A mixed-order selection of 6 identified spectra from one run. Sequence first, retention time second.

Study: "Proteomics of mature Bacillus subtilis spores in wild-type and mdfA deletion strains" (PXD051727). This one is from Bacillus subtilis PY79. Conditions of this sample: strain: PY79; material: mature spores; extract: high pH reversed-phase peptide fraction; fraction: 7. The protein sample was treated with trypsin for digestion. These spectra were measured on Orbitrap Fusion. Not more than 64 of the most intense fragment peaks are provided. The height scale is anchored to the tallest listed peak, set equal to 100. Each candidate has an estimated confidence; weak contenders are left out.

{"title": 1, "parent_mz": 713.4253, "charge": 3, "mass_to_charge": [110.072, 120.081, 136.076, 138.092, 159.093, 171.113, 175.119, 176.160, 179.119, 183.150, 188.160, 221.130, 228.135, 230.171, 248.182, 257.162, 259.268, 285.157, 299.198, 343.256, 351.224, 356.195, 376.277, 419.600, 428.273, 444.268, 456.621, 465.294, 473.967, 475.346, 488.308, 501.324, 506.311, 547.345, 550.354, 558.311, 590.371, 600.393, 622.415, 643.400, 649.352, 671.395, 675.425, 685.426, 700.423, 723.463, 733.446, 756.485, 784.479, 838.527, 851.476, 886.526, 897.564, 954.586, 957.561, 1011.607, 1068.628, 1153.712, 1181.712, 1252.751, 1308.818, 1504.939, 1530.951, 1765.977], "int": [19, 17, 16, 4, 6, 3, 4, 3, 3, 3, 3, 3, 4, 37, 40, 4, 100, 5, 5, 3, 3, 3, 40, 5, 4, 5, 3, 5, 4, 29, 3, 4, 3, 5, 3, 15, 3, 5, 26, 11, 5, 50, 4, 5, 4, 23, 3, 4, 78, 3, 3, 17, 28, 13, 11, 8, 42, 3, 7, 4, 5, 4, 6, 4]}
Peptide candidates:
  [+229.1629]-VDNLIIGGGLAYTFVK[+229.1629]: 99%
Annotated peaks:
y1: 376.28
y2: 475.35
y3: 622.42
y4: 723.46
y5: 886.53
y6: 957.56
b2: 444.27
b3: 558.31
b4: 671.40
b5: 784.48
b6: 897.56
b7: 954.59
b8: 1011.61
b9: 1068.63
b10: 1181.71
b11: 1252.75
a4: 643.40
a5: 756.49
a10: 1153.71
internal IG: 171.11
internal NL: 228.14
internal IGGG: 285.16
immonium F: 120.08
immonium Y: 136.08
whole tag: 230.17
Eluted at 103.1 min

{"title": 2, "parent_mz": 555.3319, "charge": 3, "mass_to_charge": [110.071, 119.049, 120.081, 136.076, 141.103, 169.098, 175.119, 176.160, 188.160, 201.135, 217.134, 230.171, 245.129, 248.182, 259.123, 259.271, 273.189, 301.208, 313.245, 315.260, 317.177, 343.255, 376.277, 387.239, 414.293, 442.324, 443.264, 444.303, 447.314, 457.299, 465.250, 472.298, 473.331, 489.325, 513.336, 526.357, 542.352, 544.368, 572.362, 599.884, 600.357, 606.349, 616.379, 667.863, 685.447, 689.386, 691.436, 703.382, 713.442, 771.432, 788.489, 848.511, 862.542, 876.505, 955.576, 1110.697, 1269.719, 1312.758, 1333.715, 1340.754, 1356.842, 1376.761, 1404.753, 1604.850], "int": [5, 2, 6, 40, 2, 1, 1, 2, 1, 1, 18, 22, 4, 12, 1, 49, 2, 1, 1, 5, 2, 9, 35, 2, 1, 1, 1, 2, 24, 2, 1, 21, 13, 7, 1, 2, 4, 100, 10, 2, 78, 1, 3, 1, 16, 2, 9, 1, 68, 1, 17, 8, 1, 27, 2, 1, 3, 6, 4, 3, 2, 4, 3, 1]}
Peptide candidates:
  [+229.1629]-IEQLYPFPAK[+229.1629]: 99%
Annotated peaks:
y1: 376.28
y2: 447.31
y3: 544.37
y4: 691.44
y5: 788.49
b1: 343.26
b2: 472.30
b3: 600.36
b4: 713.44
b5: 876.51
y3-H2O: 526.36
a1: 315.26
a2: 444.30
a3: 572.36
a4: 685.45
a5: 848.51
internal PA-CO: 141.10
internal PA: 169.10
internal PF-CO: 217.13
internal PF: 245.13
immonium F: 120.08
immonium Y: 136.08
whole tag: 230.17
Eluted at 78.6 min

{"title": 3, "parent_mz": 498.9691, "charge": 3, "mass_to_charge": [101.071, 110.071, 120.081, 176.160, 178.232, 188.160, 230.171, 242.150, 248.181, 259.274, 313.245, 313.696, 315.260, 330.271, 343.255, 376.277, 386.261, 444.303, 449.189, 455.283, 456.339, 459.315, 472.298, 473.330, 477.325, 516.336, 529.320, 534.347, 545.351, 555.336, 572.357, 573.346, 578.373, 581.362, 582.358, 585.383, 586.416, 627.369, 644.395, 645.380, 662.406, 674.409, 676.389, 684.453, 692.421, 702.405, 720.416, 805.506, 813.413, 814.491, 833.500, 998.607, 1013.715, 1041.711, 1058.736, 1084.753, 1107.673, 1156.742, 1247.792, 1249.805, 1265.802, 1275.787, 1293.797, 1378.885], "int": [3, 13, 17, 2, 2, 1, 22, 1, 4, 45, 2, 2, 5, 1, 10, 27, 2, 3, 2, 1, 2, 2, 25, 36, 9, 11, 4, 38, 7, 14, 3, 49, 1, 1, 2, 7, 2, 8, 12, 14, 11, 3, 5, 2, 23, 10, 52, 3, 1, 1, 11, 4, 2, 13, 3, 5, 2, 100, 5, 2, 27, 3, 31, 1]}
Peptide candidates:
  [+229.1629]-LETFLQGTK[+229.1629]: 99%
Annotated peaks:
y1: 376.28
y2: 477.33
y3: 534.35
y4: 662.41
b1: 343.26
b2: 472.30
b3: 573.35
b4: 720.42
b5: 833.50
y2-H2O: 459.32
y3-H2O: 516.34
y4-H2O: 644.40
y4-NH3: 645.38
b3-H2O: 555.34
b4-H2O: 702.41
a1: 315.26
a2: 444.30
a3: 545.35
a4: 692.42
a5: 805.51
internal LQ: 242.15
immonium Q: 101.07
immonium F: 120.08
whole tag: 230.17
Probable co-eluting peptide: [+229.1629]-LEIVK[+229.1629]DHLLPK[+229.1629] [z=4] - y2 473.33, b3 585.38, y3 586.42, b4 684.45, b5 1041.71, b6 1156.74, b7 1293.80
Eluted at 73.7 min

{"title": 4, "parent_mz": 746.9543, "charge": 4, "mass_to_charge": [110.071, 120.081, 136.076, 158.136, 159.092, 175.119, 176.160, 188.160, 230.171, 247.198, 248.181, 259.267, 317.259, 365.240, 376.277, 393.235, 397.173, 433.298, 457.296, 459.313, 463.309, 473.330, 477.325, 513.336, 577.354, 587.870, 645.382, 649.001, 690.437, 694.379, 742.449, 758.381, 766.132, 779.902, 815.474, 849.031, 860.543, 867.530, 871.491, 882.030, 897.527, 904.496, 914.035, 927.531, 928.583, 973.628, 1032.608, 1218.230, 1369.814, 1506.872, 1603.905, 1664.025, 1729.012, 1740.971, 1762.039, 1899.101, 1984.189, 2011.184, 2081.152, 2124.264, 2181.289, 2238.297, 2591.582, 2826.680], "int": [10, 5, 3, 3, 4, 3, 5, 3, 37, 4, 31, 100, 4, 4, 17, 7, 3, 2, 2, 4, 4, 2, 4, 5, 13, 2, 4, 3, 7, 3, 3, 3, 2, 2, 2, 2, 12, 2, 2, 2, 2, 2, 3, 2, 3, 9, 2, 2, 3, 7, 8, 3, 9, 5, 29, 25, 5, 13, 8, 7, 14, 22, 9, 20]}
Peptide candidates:
  [+229.1629]-YPVIK[+229.1629]DDK[+229.1629]DHILGIINSK[+229.1629]: 99%
Annotated peaks:
y1: 376.28
y2: 463.31
y3: 577.35
y4: 690.44
y6: 860.54
y7: 973.63
b1: 393.24
b6 2+: 587.87
b7 2+: 645.38
b9: 1762.04
b10: 1899.10
y12-NH3 2+: 897.53
a1: 365.24
precursor-H2O 4+: 742.45
immonium H: 110.07
immonium Y: 136.08
whole tag: 230.17
Eluted at 83.4 min

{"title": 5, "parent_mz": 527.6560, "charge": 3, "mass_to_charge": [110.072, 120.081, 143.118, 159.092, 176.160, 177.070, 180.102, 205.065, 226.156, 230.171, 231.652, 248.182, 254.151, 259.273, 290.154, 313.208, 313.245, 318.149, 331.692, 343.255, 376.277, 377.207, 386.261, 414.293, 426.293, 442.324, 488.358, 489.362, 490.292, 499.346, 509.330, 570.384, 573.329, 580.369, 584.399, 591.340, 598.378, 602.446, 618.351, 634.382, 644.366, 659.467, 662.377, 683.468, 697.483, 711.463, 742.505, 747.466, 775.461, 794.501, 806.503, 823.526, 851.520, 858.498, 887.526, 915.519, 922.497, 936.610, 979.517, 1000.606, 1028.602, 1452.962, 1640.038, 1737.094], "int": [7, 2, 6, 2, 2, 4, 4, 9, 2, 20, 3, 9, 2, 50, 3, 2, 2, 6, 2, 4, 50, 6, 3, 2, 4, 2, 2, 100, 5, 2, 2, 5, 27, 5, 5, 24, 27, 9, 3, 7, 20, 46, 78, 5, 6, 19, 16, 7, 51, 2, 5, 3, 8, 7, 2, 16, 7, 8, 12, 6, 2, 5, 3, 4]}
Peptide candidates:
  [+229.1629]-M[+15.9949]ITAIM[+15.9949]GILK[+229.1629]: 99%
Annotated peaks:
y1: 376.28
y2: 489.36
y3: 602.45
y4: 659.47
y5: 806.50
b1: 377.21
b2: 490.29
b3: 591.34
b4: 662.38
b5: 775.46
b6: 922.50
b7: 979.52
y5-CH4SO: 742.51
b2-CH4SO: 426.29
b3-H2O: 573.33
b4-CH4SO: 598.38
b4-H2O: 644.37
b5-CH4SO: 711.46
b6-CH4SO: 858.50
b7-CH4SO: 915.52
b8-CH4SO: 1028.60
a4: 634.38
a5: 747.47
internal M[+15.9949]G-CO: 177.07
internal M[+15.9949]G: 205.07
internal IM[+15.9949]G: 318.15
whole tag: 230.17
Eluted at 74.8 min

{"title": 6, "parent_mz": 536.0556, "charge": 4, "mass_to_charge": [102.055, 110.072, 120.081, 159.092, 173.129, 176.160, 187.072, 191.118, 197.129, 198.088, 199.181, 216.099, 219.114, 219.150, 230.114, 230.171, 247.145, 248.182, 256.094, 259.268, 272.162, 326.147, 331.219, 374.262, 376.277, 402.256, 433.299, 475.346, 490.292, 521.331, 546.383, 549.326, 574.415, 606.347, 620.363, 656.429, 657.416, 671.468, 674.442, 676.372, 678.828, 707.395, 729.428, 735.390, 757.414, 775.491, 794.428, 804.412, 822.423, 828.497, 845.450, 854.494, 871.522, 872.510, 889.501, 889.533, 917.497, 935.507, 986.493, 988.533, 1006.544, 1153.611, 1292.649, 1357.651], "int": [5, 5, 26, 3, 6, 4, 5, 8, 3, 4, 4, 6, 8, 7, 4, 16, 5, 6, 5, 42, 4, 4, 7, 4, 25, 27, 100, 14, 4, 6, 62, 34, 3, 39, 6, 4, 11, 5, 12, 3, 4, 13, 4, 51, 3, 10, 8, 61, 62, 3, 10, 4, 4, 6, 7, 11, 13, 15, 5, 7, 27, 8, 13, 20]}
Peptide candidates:
  [+229.1629]-TAFGESLAFVNTQLGK[+229.1629]: 99%
Annotated peaks:
y1: 376.28
y2: 433.30
y3: 546.38
y4: 674.44
y5: 775.49
y6: 889.53
b1: 331.22
b2: 402.26
b3: 549.33
b4: 606.35
b5: 735.39
b6: 822.42
b7: 935.51
b8: 1006.54
b9: 1153.61
y4-H2O: 656.43
y4-NH3: 657.42
y6-H2O: 871.52
y6-NH3: 872.51
b6-H2O: 804.41
b7-H2O: 917.50
b8-H2O: 988.53
a2: 374.26
a3: 521.33
a5: 707.40
a6: 794.43
internal GE: 187.07
internal AF-CO: 191.12
internal NT-H2O: 198.09
internal NT: 216.10
internal AF: 219.11
internal FV-CO: 219.15
internal TQ: 230.11
internal FV: 247.15
internal SLA: 272.16
immonium E: 102.06
immonium F: 120.08
whole tag: 230.17
Eluted at 88.7 min